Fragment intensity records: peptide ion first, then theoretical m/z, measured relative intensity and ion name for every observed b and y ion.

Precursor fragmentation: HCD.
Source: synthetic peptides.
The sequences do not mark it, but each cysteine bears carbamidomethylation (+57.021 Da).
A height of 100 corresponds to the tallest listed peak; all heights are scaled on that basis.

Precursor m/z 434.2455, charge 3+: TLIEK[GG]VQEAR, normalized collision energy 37
175.12;50 y(1)
215.14;68 b(2)
246.16;46 y(2)
328.22;2 b(3)
375.20;43 y(3)
422.74;5 y(6)++
503.26;95 y(4)
602.33;100 y(5)
844.46;38 y(6)
973.51;30 y(7)

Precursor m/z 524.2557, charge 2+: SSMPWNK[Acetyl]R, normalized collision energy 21
175.07;5 b(2)
175.12;1 y(1)
306.11;4 b(3)
345.22;1 y(2)
371.70;100 y(5)++
437.22;36 y(6)++
459.27;3 y(3)
645.35;4 y(4)
742.40;70 y(5)
873.44;5 y(6)

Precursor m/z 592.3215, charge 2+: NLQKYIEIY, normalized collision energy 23
182.08;58 y(1)
228.13;15 b(2)
295.17;28 y(2)
356.19;5 b(3)
380.72;2 b(6)++
424.21;4 y(3)
445.24;28 b(7)++
484.29;2 b(4)
501.78;6 b(8)++
535.30;4 y(8)++
647.35;15 b(5)
760.44;15 b(6)
828.45;5 y(6)
889.48;100 b(7)
956.51;19 y(7)
1002.56;39 b(8)

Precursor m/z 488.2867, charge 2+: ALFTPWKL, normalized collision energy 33
132.10;4 y(1)
185.13;45 b(2)
260.20;58 y(2)
272.17;11 y(4)++
322.69;3 y(5)++
332.20;9 b(3)
433.24;4 b(4)
446.28;13 y(3)
543.33;100 y(4)
644.38;33 y(5)
791.45;43 y(6)
904.53;3 y(7)

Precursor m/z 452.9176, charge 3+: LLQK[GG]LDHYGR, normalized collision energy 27
175.12;4 y(1)
227.18;23 b(2)
232.14;11 y(2)
266.63;8 y(4)++
324.15;4 y(5)++
355.23;2 b(3)
380.69;6 y(6)++
395.20;19 y(3)
501.76;51 y(7)++
532.26;23 y(4)
565.79;89 y(8)++
597.37;3 b(4)
622.33;100 y(9)++
647.29;20 y(5)
760.37;22 y(6)
1002.51;10 y(7)